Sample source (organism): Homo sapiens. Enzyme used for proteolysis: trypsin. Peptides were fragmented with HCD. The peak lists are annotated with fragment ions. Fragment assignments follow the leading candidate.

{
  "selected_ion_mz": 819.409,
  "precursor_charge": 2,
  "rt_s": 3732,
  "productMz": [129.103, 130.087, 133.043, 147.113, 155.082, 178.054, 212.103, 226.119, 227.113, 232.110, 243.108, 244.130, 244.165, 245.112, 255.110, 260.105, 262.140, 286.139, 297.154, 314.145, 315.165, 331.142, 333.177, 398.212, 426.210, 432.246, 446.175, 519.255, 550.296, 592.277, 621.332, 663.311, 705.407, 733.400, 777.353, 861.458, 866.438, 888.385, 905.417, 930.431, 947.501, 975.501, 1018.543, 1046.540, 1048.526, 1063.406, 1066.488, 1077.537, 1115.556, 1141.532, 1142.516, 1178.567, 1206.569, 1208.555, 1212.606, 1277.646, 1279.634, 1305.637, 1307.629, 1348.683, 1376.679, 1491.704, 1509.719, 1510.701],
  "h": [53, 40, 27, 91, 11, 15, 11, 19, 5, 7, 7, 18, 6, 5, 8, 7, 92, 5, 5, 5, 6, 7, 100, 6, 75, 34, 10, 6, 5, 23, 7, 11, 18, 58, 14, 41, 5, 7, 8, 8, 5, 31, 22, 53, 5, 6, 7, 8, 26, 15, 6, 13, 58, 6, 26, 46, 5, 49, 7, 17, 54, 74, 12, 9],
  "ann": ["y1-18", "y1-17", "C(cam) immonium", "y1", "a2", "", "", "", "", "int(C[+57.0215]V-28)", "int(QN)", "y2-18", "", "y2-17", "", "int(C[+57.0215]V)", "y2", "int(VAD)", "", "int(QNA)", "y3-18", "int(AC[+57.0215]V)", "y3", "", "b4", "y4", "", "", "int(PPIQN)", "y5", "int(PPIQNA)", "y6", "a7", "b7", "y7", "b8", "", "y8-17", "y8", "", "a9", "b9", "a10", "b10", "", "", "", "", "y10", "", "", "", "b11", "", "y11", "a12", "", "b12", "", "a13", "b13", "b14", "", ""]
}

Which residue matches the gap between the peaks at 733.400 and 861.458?
A difference of 128.058 is observed; it matches glutamine (Q), residue mass 128.059.

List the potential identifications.
[-17.0265]-QASRPPIQNAC[+57.0215]VADK
Estimated confidence: 99%

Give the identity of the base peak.
Peak m/z 333.177 -> y3: the last 3 residues (ADK), charge 1+.

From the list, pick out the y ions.
y1, y2, y3, y4, y5, y6, y7, y8, y10 and y11.